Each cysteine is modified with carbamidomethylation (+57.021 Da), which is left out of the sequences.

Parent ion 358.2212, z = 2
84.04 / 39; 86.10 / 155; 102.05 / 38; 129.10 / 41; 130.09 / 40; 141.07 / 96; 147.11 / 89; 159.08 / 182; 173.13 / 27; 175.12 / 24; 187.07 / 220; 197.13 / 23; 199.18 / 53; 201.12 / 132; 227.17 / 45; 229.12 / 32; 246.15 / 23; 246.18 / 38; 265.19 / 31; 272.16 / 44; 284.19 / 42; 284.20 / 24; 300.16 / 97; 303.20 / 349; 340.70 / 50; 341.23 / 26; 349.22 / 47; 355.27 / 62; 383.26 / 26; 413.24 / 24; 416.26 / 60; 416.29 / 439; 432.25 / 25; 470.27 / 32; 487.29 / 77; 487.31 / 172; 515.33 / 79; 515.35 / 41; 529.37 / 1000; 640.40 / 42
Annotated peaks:
147.11: y1
246.18: y2
303.20: y3
416.29: y4
529.37: y5
265.19: y5(2+)
187.07: b2
300.16: b3
413.24: b4
470.27: b5
129.10: y1-H2O
130.09: y1-NH3
640.40: y6-H2O
159.08: a2
272.16: a3
227.17: int II
383.26: int IIGV
84.04: Imm-E-H2O
86.10: Imm-L/I
102.05: Imm-E
Best candidate: GEIIGVK, 98%
Mods: none; Elemental formula: C32H58N8O10; Monoisotopic mass: 714.4276 Da; Precursor error: +0.4 ppm; Matched intensity: 73%; Cleavages seen: 5 of 6; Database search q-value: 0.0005; Protein match: Inorganic pyrophosphatase (PPA1, Q15181); Position in protein: 133-139; Residues the ladder does not order: G1-E2

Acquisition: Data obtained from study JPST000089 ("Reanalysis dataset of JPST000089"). The sample analysed here came from Homo sapiens. Sample details: strain: TIG-120; material: dermal fibroblast cells. Digested with trypsin. Instrument | TripleTOF 5600.